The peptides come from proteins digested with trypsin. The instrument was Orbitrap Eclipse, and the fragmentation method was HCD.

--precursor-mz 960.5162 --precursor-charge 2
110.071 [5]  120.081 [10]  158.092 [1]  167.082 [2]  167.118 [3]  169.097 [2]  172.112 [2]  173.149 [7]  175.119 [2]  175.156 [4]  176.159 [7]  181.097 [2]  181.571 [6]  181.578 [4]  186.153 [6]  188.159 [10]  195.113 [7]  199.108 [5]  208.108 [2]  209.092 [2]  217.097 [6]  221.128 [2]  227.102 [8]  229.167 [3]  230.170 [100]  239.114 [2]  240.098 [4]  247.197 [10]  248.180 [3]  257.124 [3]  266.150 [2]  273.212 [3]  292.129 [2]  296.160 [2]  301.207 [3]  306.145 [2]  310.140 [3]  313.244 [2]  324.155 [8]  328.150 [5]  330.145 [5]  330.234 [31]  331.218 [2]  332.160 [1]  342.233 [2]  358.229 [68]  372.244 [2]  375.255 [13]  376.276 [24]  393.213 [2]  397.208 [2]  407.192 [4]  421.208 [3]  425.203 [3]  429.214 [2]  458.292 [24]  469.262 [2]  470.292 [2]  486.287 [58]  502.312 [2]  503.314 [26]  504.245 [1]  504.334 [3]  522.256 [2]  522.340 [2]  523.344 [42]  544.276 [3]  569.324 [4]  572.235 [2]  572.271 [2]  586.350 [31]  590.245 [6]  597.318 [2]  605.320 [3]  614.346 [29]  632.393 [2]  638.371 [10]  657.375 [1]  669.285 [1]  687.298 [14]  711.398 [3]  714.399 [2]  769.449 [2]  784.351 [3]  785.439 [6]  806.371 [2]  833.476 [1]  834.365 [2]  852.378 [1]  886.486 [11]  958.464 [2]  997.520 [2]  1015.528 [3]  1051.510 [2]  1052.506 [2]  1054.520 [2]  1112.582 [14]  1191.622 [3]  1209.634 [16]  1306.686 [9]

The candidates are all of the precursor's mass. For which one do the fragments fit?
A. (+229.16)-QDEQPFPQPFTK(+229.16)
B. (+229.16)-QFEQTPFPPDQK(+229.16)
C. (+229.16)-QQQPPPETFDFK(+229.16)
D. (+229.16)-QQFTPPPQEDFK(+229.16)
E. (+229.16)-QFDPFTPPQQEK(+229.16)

C ((+229.16)-QQQPPPETFDFK(+229.16)). b and y ions matched to peaks: 2 for A, 3 for B, 14 for C, 5 for D and 2 for E.

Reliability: near certain, 99%
Peaks accounted for:
Imm-F	120.08
int PP-CO	167.12
int PP	195.11
int PE-CO	199.11
int PE-H2O	209.09
int PE	227.10
intact tag	230.17
int QQ	257.12
int PPE-H2O	306.15
int PET-H2O	310.14
int PPE	324.16
int PET	328.15
a1	330.23
b1	358.23
y1	376.28
int PPPE	421.21
int PPET	425.20
a2	458.29
b2-NH3	469.26
b2	486.29
int PPPET	522.26
y2	523.34
int PPETF	572.27
a3	586.35
int PETFD	590.25
b3-NH3	597.32
y8 2+	605.32
b3	614.35
y3	638.37
int PPETFD	687.30
b4	711.40
y4	785.44
y5	886.49
y6-H2O	997.52
y6	1015.53
y7	1112.58
y8-H2O	1191.62
y8	1209.63
y9	1306.69